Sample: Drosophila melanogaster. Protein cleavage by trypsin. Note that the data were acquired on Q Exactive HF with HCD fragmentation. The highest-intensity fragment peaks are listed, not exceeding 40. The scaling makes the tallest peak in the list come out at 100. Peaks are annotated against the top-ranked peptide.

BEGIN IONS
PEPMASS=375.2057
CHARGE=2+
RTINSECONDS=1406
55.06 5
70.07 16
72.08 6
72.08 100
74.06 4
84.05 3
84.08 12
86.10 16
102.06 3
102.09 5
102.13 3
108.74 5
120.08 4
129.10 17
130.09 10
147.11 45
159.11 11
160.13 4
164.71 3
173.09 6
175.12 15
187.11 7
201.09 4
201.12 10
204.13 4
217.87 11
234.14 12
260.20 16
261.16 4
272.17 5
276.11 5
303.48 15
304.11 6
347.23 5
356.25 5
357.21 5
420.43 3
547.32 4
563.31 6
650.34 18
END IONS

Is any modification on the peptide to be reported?
No, none.

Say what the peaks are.
147.11,y1 +K
234.14,y2 +S
347.23,y3 +L
563.31,y5 +DT
650.34,y6 +S
187.11,b2 +VS
129.10,y1-H2O
130.09,y1-NH3
159.11,a2
201.12,int(LS)
304.11,int(SDT)
72.08,V immonium
74.06,T immonium
84.08,K-NH3 immonium
86.10,L/I immonium

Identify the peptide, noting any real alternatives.
1. VSDTLSK [98%]